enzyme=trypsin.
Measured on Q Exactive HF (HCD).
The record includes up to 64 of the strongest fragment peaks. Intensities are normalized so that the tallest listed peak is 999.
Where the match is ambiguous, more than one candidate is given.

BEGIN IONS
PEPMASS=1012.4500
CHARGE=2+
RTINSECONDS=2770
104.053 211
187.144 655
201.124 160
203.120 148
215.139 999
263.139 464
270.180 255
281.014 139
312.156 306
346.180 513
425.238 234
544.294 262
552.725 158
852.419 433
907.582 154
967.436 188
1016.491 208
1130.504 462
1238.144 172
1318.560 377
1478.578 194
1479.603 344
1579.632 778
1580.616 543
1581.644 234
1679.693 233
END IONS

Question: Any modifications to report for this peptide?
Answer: Yes. To report: carbamidomethylation on C6.

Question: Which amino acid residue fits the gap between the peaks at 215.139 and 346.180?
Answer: A difference of 131.041 is observed; it matches methionine (M), residue mass 131.040.

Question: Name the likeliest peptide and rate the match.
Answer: TLMVTC(+57.02)GMYDSSGEFAVR (near certain)

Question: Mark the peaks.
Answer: 104.05 imm. M, 187.14 a2, 201.12 int(VT), 215.14 b2, 346.18 b3, 852.42 y8, 967.44 y9, 1130.50 y10, 1318.56 y12, 1478.58 y13, 1579.63 y14, 1679.69 b15

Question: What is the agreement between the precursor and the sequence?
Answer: The m/z calculates to 1012.4497, so the error is +0.3 ppm.